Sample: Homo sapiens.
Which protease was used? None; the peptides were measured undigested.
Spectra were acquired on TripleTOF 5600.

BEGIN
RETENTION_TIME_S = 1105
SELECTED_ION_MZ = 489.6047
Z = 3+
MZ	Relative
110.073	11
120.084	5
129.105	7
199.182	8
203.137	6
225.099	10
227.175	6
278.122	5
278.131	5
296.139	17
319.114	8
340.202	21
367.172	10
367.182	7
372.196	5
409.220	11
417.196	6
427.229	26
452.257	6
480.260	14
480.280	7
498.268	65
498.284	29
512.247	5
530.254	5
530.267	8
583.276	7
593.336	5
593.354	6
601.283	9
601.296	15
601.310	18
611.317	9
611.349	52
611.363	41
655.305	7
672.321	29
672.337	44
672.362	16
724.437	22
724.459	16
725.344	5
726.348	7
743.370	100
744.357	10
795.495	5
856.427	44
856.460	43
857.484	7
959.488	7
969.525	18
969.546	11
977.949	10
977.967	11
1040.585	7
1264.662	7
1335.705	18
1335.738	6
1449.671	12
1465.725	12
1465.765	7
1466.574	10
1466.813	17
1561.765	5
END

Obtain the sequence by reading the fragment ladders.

Since the precursor at m/z 489.6047 has charge 3+, its neutral mass is 1465.792 Da.

y series, C-terminal end first, starting from the mass of water plus a proton (19.018):
y2 203.137: +184.119 = a gap, perhaps A + L/I
y3 340.202: +137.065 = H
y4 427.229: +87.027 = S
y5 498.268: +71.039 = A
y6 611.349: +113.081 = L/I
y7 724.437: +113.088 = L/I
Final y -> MH+: 742.36 = an unread stretch

b series, read from the N-terminus, beginning at a proton (1.007):
b 530.254: +529.247 = an unread stretch
b 601.296: +71.042 = A
b 672.337: +71.041 = A
b 743.370: +71.033 = A
b 856.460: +113.090 = L/I
b 969.546: +113.086 = L/I
b 1040.585: +71.039 = A
b 1264.662: +224.077 = a gap, perhaps H + S
b 1335.705: +71.043 = A
From the end of the b ladder to the whole peptide (MH+, less water): 113.08 = L/I

These steps get as far as (529.247 Da)AAALLASHAL, leaving the gaps open. I and L are not distinguished.

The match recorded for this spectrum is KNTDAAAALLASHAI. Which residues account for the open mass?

KNTDA weighs 529.250, for the gap of 529.247.
Whole peptide: calculated 1465.789 Da, measured 1465.792.

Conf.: very strong, 99%
Peak labels: 110.07 [immonium H] | 199.18 [LL-CO internal] | 203.14 [y2] | 225.10 [SH internal] | 227.18 [LL internal] | 340.20 [y3] | 367.17 [ASHA internal] | 409.22 [y4-H2O] | 427.23 [y4] | 480.26 [y5-H2O] | 498.27 [y5] | 512.25 [b5-H2O] | 530.25 [b5] | 583.28 [b6-H2O] | 593.34 [y6-H2O] | 601.30 [b6] | 611.35 [y6] | 655.31 [b7-NH3] | 672.34 [b7] | 724.44 [y7] | 725.34 [b8-H2O] | 726.35 [b8-NH3] | 743.37 [b8] | 856.46 [b9] | 969.55 [b10] | 1040.59 [b11] | 1264.66 [b13] | 1335.71 [b14]